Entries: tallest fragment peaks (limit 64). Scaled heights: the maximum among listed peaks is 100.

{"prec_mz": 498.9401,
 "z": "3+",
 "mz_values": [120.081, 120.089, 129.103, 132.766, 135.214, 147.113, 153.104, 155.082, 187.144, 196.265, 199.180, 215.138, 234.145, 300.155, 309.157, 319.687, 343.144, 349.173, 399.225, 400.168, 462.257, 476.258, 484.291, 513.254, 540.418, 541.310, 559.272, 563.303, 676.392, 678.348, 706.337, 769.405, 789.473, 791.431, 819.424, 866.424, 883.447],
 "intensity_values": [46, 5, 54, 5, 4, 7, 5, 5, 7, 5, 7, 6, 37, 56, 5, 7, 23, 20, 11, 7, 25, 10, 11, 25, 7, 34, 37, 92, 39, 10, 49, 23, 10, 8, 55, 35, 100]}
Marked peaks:
y1 147.113
y2 234.145
y3 349.173
y4 462.257
y5 563.303
y6 676.392
y7 789.473
b5 559.272
b6 706.337
b7 819.424
y1-18 129.103
a6 678.348
a7 791.431
internal IT-28 187.144
internal IT 215.138
imm. F 120.081
Possible sequences:
1. KSEDVFLITLDSK, 0.99
Mods: none | Theoretical neutral mass: 1493.7977 Da | Share of listed intensity explained: 56% | Protein match: Conserved oligomeric Golgi complex subunit 6 (LOC113493469, A0A7E5VG51) | Position in protein: 375-387 | Organism: Trichoplusia ni

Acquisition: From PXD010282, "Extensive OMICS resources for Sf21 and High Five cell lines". Species listed for the study: Spodoptera frugiperda and Trichoplusia ni. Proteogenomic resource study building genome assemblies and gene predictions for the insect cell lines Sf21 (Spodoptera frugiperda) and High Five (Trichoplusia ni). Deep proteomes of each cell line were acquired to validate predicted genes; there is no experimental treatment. Sample conditions: strain: High Five; material: cells; extract: tryptic peptides, high pH reversed-phase prefractionated; method: MaxQuant Andromeda peak list, HCD FTMS. The proteins underwent trypsin digestion. Processing: isotope clusters collapsed and converted to charge 1; other peaks left as measured.